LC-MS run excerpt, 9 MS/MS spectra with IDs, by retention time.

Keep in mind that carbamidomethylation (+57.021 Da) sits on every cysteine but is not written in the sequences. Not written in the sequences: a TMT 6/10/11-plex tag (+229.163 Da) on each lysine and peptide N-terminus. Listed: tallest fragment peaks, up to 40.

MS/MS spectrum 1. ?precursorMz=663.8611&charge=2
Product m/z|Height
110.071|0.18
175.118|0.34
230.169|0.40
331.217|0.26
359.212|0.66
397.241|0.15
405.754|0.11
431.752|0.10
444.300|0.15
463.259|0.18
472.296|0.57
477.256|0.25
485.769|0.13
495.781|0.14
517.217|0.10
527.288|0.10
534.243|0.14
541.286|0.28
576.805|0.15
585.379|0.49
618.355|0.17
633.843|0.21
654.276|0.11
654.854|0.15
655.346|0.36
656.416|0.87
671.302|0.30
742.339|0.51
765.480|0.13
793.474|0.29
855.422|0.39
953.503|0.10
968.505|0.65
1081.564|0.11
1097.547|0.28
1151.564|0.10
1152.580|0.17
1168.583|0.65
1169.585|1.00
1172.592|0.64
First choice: ELIAHCQAR (very high)
Calculated mass: 1325.7077 Da
Precursor error: -0.0 ppm
Protein: Aldo-keto reductase family 1 member A1 (AKR1A1, A0ABI8A098)
Annotated peaks: Imm-H at 110.071; y1 at 175.118; whole tag at 230.169; a1 at 331.217; b1 at 359.212; b5++ at 397.241; a2 at 444.300; b2 at 472.296; b6++ at 477.256; y4-NH3 at 517.217; y4 at 534.243; b7++ at 541.286; b8++ at 576.805; b3 at 585.379; y5-NH3 at 654.276; prec-H2O++ at 654.854; prec-NH3++ at 655.346; b4 at 656.416; y5 at 671.302; y6 at 742.339; a5 at 765.480; b5 at 793.474; y7 at 855.422; b6 at 953.503; y8 at 968.505; b7 at 1081.564

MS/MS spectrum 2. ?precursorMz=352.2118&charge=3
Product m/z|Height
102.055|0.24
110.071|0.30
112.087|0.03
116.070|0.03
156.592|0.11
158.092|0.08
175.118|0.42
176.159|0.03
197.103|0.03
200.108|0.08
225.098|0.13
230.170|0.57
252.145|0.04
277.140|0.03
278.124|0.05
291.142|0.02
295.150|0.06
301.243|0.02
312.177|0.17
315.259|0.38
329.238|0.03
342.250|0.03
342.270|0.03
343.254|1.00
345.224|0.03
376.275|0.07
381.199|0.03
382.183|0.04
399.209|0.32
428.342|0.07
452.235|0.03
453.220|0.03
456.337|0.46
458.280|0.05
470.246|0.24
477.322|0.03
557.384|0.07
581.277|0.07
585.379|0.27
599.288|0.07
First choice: LLEASHR (very high)
Calculated mass: 1053.6134 Da
Precursor error: +0.2 ppm
Annotated peaks: Imm-E at 102.055; Imm-H at 110.071; Imm-R-NH3 at 112.087; y2++ at 156.592; y1-NH3 at 158.092; y1 at 175.118; internal SH-CO at 197.103; y3++ at 200.108; internal SH at 225.098; whole tag at 230.170; y5-H2O++ at 291.142; y2-NH3 at 295.150; y2 at 312.177; a1 at 315.259; b1 at 343.254; y3-H2O at 381.199; y3-NH3 at 382.183; y3 at 399.209; a2 at 428.342; y4-H2O at 452.235; y4-NH3 at 453.220; b2 at 456.337; y4 at 470.246; a3 at 557.384; y5-H2O at 581.277; b3 at 585.379; y5 at 599.288

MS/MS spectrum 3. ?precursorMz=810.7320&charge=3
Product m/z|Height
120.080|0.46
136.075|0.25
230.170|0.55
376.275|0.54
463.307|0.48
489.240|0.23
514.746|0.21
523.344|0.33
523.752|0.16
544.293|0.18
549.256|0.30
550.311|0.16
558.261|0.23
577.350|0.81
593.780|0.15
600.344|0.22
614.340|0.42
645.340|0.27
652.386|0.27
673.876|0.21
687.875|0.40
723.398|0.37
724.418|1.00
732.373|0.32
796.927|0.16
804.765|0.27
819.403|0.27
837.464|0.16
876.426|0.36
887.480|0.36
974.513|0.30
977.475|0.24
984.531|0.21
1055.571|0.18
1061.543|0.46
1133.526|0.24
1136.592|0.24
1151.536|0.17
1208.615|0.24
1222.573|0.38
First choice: GEQTSSGTSSAFSSYFNSK (very high)
Calculated mass: 2429.1752 Da
Precursor error: -0.4 ppm
Protein: PID domain-containing protein (DAB2, A0ABI8A4X8)
Annotated peaks: Imm-F at 120.080; Imm-Y at 136.075; whole tag at 230.170; y1 at 376.275; y2 at 463.307; b3 at 544.293; y3 at 577.350; b4 at 645.340; y4 at 724.418; b5 at 732.373; b6 at 819.403; b7 at 876.426; y5 at 887.480; y6 at 974.513; b8 at 977.475; y7 at 1061.543; b10-H2O at 1133.526; b10 at 1151.536; y8 at 1208.615; b11 at 1222.573

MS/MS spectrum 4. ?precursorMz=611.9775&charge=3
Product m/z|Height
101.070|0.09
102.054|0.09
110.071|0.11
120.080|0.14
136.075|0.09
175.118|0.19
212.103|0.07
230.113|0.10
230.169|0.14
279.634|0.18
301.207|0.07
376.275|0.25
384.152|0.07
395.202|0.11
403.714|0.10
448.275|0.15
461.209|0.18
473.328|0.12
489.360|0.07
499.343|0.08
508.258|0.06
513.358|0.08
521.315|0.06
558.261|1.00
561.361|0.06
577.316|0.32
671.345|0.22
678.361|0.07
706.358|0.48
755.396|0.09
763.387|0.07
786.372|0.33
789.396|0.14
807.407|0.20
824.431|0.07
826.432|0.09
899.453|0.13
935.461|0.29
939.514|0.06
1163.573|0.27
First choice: AFEETQIDIPGGGDR (very high)
Calculated mass: 1832.9107 Da
Precursor error: -0.0 ppm
Protein: Plectin (PYGM, A0ABI7VTX6)
Annotated peaks: Imm-Q at 101.070; Imm-E at 102.054; Imm-F at 120.080; y1 at 175.118; internal PGG at 212.103; internal TQ at 230.113; whole tag at 230.169; y6++ at 279.634; b1 at 301.207; internal PGGGD at 384.152; b2 at 448.275; y5 at 461.209; y6 at 558.261; b3 at 577.316; y7 at 671.345; a4 at 678.361; b4 at 706.358; y8 at 786.372; b5-H2O at 789.396; b5 at 807.407; y9 at 899.453; b6 at 935.461; b8 at 1163.573

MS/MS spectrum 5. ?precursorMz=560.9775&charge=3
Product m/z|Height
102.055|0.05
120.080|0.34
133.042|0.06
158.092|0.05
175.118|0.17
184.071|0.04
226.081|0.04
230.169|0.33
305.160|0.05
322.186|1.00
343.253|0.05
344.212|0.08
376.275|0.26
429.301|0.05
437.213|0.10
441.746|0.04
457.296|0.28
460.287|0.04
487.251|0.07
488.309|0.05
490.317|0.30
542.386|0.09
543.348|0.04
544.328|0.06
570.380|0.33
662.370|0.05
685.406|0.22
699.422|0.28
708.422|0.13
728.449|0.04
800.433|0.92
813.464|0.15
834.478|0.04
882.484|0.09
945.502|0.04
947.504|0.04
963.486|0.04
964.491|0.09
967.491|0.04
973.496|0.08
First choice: INIENCFANK (very high)
Calculated mass: 1679.9071 Da
Precursor error: +2.1 ppm
Protein: Pregnancy zone protein-like (PZP, A0ABI7YCX2)
Annotated peaks: Imm-E at 102.055; Imm-F at 120.080; Imm-C(cam) at 133.042; whole tag at 230.169; b1 at 343.253; y1 at 376.275; a2 at 429.301; b2 at 457.296; y2 at 490.317; a3 at 542.386; y3-H2O at 543.348; y3-NH3 at 544.328; b3 at 570.380; b4 at 699.422; y4 at 708.422; b5 at 813.464; a6 at 945.502; b6 at 973.496
Likely interfering peptide: NILDDFR, 2+, precursor 561.31. Ions: y1 at 175.118; y2 at 322.186; y3 at 437.213; b4 at 685.406; b5 at 800.433; b6 at 947.504

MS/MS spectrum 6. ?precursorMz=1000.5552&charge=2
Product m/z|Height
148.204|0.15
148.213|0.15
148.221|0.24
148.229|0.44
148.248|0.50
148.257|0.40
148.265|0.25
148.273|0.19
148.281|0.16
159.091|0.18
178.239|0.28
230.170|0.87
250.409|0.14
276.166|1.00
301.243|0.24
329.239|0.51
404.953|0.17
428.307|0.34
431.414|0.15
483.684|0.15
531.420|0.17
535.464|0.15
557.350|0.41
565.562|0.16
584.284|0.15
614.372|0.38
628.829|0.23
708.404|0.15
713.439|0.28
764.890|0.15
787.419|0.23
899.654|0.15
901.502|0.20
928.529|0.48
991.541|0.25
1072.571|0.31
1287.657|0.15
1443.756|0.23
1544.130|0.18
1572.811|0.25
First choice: VVEGVSQPVWLVSDTR (high)
Calculated mass: 1999.0941 Da
Precursor error: +0.9 ppm
Protein: Phosphomevalonate kinase (PMVK, A0ABI7YYI8)
Annotated peaks: Imm-W at 159.091; whole tag at 230.170; y2 at 276.166; a1 at 301.243; b1 at 329.239; b2 at 428.307; b3 at 557.350; b4 at 614.372; b5 at 713.439; b7 at 928.529; prec-H2O++ at 991.541; y9 at 1072.571; y11 at 1287.657; y13 at 1443.756; y14 at 1572.811

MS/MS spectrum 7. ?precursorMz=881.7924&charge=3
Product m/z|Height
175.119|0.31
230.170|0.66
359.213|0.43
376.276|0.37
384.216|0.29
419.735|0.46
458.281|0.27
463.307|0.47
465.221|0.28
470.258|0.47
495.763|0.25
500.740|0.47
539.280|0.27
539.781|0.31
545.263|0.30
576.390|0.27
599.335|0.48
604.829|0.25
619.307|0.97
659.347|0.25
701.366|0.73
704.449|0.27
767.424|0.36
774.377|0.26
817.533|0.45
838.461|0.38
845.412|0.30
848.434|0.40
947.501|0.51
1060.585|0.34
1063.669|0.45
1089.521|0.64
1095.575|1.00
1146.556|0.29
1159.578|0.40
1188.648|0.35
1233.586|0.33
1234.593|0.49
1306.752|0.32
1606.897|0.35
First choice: NAPSPAATSSLAISGMIADEVQQR (high)
Calculated mass: 2642.3537 Da
Precursor error: +0.6 ppm
Protein: L-2-hydroxyglutarate dehydrogenase, mitochondrial (L2HGDH, A0ABI7WK43)
Annotated peaks: y1 at 175.119; whole tag at 230.170; b4 at 599.335; y5 at 659.347; b6 at 767.424; y6 at 774.377; b7 at 838.461; y7 at 845.412; y10 at 1146.556; y11 at 1233.586; y11 M+1 at 1234.593

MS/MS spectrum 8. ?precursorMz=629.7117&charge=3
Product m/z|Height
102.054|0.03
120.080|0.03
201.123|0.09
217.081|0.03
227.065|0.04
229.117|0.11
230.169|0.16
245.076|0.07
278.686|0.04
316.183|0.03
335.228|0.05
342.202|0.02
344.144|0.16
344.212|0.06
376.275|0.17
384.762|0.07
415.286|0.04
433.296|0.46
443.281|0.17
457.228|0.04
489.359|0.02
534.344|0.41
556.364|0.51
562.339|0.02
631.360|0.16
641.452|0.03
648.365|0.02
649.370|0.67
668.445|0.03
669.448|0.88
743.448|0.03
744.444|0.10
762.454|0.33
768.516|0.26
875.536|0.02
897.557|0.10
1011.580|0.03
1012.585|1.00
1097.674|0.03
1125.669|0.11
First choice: NVLIVEDIIDTGK (very high)
Calculated mass: 1886.1130 Da
Precursor error: +0.1 ppm
Annotated peaks: Imm-E at 102.054; internal VE-CO at 201.123; internal DT at 217.081; internal ED-H2O at 227.065; internal VE at 229.117; whole tag at 230.169; internal ED at 245.076; y4-H2O++ at 316.183; internal IVE at 342.202; internal VED at 344.144; b1 at 344.212; y1 at 376.275; a2 at 415.286; y2 at 433.296; b2 at 443.281; internal IVED at 457.228; y3 at 534.344; b3 at 556.364; y4-H2O at 631.360; a4 at 641.452; y4 at 649.370; b4 at 669.448; y5-H2O at 744.444; y5 at 762.454; b5 at 768.516; y6 at 875.536; b6 at 897.557; b7 at 1012.585; a8 at 1097.674; b8 at 1125.669

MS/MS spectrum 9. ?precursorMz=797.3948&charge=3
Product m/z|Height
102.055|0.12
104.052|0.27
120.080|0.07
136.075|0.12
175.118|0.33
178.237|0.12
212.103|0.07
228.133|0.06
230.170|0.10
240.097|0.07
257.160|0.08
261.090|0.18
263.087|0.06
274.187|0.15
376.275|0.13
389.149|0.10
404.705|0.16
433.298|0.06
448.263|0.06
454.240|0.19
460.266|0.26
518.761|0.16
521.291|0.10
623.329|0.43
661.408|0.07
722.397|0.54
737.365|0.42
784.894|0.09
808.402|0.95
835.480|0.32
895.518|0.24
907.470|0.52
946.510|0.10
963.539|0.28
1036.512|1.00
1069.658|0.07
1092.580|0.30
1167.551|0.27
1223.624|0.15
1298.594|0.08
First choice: YQSEAVEMMEQIVYWVR (very high)
Calculated mass: 2389.1649 Da
Precursor error: -1.0 ppm
Protein: N-acylglucosamine 2-epimerase (RENBP, A0ABI7VT83)
Annotated peaks: Imm-E at 102.055; Imm-M at 104.052; Imm-Y at 136.075; y1 at 175.118; whole tag at 230.170; y2-NH3 at 257.160; internal EM at 261.090; internal MM at 263.087; y2 at 274.187; internal MEQ at 389.149; y3 at 460.266; b2 at 521.291; y4 at 623.329; y5 at 722.397; b4 at 737.365; b5 at 808.402; y6 at 835.480; b6 at 907.470; y7-NH3 at 946.510; y7 at 963.539; b7 at 1036.512; y8 at 1092.580; b8 at 1167.551; y9 at 1223.624; b9 at 1298.594

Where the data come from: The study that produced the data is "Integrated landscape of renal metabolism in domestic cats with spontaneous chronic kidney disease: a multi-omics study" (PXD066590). Sample: Felis catus. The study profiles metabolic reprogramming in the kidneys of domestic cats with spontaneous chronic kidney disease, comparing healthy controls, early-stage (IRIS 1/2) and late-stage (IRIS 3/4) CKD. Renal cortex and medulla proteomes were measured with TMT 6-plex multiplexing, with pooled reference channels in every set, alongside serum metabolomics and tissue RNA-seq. Sample conditions: material: kidney cortex. Cleaved with trypsin. What were the spectra measured on? Orbitrap Fusion Lumos.